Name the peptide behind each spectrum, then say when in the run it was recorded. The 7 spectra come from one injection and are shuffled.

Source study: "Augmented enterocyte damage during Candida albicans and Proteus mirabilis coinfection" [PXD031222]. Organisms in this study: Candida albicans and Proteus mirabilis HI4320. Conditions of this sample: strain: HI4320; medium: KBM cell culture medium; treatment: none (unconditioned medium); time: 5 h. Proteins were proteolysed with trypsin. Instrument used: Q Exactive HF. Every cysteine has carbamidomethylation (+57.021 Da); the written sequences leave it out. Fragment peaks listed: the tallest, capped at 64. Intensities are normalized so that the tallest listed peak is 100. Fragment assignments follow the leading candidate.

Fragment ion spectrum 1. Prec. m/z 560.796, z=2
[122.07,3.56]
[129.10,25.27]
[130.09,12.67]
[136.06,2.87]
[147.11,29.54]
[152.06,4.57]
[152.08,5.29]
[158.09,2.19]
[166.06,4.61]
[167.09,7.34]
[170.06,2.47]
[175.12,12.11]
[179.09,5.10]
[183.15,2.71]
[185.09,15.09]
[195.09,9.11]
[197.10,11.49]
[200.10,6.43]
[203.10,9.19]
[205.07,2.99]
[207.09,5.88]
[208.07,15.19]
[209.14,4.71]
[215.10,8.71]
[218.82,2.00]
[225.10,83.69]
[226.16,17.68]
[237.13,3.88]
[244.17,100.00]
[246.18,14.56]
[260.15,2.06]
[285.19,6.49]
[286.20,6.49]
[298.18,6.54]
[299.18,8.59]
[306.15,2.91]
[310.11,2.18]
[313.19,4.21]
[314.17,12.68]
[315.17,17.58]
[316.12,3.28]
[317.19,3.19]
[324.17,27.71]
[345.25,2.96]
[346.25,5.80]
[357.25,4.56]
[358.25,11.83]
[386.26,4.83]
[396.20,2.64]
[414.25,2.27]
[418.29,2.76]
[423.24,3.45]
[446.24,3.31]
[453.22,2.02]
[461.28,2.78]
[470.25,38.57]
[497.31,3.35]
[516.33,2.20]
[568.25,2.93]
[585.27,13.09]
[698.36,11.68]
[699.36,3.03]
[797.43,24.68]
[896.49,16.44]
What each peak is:
y1 +R 175.12
y4 +GHT 470.25
y5 +N[Deamidated] 585.27
y6 +I 698.36
y7 +V 797.43
y8 +V 896.49
b2 +SH 225.10
b3 +V 324.17
b4 +V 423.24
y1-NH3 158.09
y3-NH3 396.20
y4-NH3 453.22
y5-NH3 568.25
b2-H2O 207.09
b3-H2O 306.15
a2 197.10
int N[Deamidated]GH 310.11
Suggested sequence: SHVVIN[Deamidated]GHTR 99%
tR = 17.8 min

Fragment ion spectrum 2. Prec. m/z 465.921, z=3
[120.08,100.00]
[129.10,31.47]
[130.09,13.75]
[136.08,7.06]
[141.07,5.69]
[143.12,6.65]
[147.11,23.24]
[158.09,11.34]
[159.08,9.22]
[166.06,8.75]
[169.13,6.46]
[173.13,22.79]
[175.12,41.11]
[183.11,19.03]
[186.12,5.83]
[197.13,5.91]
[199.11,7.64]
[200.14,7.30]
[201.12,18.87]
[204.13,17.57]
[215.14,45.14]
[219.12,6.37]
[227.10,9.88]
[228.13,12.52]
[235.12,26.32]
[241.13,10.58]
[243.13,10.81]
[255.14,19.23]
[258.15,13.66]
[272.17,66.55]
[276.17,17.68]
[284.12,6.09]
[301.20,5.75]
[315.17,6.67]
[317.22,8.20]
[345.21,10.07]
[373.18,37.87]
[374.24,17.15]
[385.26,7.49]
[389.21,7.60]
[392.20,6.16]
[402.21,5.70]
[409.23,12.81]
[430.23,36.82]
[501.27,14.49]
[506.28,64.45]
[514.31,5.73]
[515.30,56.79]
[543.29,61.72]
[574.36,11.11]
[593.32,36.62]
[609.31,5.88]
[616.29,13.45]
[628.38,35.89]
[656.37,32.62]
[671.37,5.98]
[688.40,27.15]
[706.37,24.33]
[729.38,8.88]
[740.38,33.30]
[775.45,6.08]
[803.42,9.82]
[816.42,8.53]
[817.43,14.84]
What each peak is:
y1 +R 175.12
y2 +P 272.17
y3 +H 409.23
y4 +P 506.28
y5 +S 593.32
y6 +F 740.38
b2 +TR 258.15
b3 +N[Deamidated] 373.18
b5 +GI 543.29
b6 +I 656.37
y1-NH3 158.09
y2-NH3 255.14
y3-NH3 392.20
b2-NH3 241.13
a5 515.30
a6 628.38
int PH 235.12
int IIF 374.24
immonium F 120.08
Suggested sequence: TRN[Deamidated]GIIFSPHPR 98%
tR = 33.0 min

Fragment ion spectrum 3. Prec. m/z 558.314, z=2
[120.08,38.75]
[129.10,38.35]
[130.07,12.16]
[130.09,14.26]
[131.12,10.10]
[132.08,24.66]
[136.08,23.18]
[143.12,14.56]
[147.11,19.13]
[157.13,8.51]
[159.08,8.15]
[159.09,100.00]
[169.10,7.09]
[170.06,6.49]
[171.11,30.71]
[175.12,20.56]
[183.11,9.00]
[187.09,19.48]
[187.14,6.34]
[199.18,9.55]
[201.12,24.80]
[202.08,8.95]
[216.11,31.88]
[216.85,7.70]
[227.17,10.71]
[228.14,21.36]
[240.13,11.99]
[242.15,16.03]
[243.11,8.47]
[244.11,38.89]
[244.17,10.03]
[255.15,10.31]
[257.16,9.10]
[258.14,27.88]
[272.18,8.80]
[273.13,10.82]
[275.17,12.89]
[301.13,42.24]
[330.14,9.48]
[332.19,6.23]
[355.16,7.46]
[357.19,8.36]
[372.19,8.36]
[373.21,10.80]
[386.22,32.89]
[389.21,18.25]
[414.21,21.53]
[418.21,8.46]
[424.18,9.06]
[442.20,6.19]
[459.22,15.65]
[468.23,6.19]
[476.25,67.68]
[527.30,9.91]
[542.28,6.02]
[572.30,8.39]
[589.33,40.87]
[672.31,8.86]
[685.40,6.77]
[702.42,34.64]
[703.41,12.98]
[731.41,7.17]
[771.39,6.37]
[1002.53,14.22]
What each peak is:
y1 +K 147.11
y2 +Q 275.17
y3 +N 389.21
y4 +S 476.25
y5 +I 589.33
y6 +L 702.42
y9 +GGW 1002.53
b2 +LG 171.11
b3 +G 228.14
b4 +W 414.21
b5 +L 527.30
y1-H2O 129.10
y1-NH3 130.09
y2-H2O 257.16
y2-NH3 258.14
y3-NH3 372.19
y4-NH3 459.22
y5-NH3 572.30
a2 143.12
a4 386.22
int IS-H2O 183.11
int LI-CO 199.18
int IS 201.12
int SN 202.08
int GW-CO 216.11
int LI 227.17
int NQ 243.11
int GW 244.11
int GGW 301.13
int SNQ 330.14
int GWL 357.19
immonium W 159.09
Suggested sequence: LGGWLISNQK 99%
tR = 68.6 min

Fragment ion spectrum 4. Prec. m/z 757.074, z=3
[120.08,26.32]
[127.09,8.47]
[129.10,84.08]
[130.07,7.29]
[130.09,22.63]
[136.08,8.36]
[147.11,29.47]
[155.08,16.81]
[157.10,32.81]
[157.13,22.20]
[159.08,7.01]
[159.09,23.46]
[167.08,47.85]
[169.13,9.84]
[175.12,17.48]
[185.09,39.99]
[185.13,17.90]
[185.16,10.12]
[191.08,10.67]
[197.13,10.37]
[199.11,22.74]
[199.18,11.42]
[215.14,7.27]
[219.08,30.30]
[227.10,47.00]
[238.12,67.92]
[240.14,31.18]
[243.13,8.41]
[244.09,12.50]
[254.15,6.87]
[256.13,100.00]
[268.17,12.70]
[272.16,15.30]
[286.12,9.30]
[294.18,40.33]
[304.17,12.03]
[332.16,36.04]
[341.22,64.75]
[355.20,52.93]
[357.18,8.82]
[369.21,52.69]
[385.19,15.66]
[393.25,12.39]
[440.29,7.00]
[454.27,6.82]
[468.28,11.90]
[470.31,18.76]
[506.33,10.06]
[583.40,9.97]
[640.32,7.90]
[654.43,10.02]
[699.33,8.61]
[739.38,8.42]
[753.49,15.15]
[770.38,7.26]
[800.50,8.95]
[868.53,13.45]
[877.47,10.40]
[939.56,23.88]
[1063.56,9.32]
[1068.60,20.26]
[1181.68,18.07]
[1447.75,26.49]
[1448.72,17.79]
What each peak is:
y1 +K 147.11
y2 +F 294.18
y3 +V 393.25
y3 2+ 197.13
y4 +L 506.33
y7 +QDQ 877.47
y8 +W 1063.56
y12 1447.75
b2 +PS 185.09
b3 +A 256.13
b4 +I 369.21
b5 +V 468.28
y1-H2O 129.10
y1-NH3 130.09
b2-H2O 167.08
b3-H2O 238.12
a2 157.10
a4 341.22
a5 440.29
int PG-CO 127.09
int PG 155.08
int AI-CO 157.13
int SA 159.08
int AI 185.13
int PE-CO 199.11
int PE 227.10
int QD 244.09
int SAI-H2O 254.15
int SAI 272.16
int PGM 286.12
int PEK 355.20
int DQL 357.18
int PGMV 385.19
int VPEK 454.27
int PEKPGM 640.32
int PGMVWQ 699.33
immonium F 120.08
immonium W 159.09
Suggested sequence: PSAIVPEKPGMVWQDQLVFK 99%
tR = 139.4 min

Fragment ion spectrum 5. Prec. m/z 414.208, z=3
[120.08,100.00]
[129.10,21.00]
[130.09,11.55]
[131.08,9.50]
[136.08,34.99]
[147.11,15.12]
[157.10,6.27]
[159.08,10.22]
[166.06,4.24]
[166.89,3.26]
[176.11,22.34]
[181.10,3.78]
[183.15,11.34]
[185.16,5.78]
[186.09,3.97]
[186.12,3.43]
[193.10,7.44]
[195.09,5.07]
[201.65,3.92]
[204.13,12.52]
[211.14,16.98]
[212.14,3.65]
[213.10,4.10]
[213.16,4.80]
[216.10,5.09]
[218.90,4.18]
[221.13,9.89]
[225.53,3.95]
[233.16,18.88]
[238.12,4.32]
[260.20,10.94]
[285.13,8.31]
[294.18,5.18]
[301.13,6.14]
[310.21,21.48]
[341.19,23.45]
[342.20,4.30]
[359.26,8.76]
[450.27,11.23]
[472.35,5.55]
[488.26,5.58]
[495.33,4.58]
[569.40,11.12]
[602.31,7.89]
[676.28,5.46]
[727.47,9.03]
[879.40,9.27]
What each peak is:
y1 +K 147.11
y2 +G 204.13
y3 +H 341.19
y4 +F 488.26
y5 +N 602.31
y8 +GGY 879.40
y1-H2O 129.10
y1-NH3 130.09
y2-H2O 186.12
a2 233.16
int TG-CO 131.08
int TG 159.08
int HG 195.09
int TGG 216.10
int FH 285.13
immonium F 120.08
immonium Y 136.08
Suggested sequence: IFTGGYNFHGK 99%
tR = 41.6 min

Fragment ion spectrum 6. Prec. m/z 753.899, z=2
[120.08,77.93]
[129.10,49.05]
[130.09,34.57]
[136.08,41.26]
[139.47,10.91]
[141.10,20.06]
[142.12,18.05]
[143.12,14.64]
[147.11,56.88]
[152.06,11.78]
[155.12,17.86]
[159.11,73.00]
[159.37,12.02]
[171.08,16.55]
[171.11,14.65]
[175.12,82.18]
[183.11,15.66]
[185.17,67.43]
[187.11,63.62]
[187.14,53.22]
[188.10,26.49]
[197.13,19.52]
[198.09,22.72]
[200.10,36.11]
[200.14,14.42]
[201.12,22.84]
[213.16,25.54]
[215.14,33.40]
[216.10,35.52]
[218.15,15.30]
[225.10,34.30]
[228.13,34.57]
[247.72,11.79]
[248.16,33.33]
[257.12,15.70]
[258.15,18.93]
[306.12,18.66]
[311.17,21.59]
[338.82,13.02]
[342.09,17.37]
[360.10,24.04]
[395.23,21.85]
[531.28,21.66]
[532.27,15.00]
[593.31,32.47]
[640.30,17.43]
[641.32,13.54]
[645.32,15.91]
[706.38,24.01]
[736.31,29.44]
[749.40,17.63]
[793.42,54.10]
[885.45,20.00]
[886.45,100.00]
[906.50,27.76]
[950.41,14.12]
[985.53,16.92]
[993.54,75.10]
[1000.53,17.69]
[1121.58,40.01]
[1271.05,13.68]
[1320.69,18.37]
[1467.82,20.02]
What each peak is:
y1 +R 175.12
y5 593.31
y6 +L 706.38
y7 +S 793.42
y8 +L 906.50
y9 +S 993.54
y10 +Q 1121.58
y12 +AQ 1320.69
b2 +SV 187.11
b3 +A 258.15
a2 159.11
immonium F 120.08
Suggested sequence: SVAQQSLSLFAAER 99%
tR = 95.7 min

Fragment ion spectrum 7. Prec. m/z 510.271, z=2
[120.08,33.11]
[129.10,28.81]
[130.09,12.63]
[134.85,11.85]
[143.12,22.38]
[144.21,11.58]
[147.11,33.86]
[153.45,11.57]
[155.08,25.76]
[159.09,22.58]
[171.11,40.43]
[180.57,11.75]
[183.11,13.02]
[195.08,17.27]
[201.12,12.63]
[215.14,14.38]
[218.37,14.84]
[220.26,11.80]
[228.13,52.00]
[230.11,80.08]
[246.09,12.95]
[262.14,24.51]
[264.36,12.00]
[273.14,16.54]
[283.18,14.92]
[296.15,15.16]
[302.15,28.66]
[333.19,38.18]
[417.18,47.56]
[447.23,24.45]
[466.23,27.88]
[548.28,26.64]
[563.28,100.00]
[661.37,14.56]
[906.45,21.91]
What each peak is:
y1 +K 147.11
y2 +W 333.19
y3 +N 447.23
y4 +T 548.28
y5 +L 661.37
y8 +GGM 906.45
b2 +LG 171.11
b3 +G 228.13
y1-H2O 129.10
y1-NH3 130.09
a2 143.12
int GGM 246.09
immonium W 159.09
Suggested sequence: LGGMLTNWK 99%
tR = 67.4 min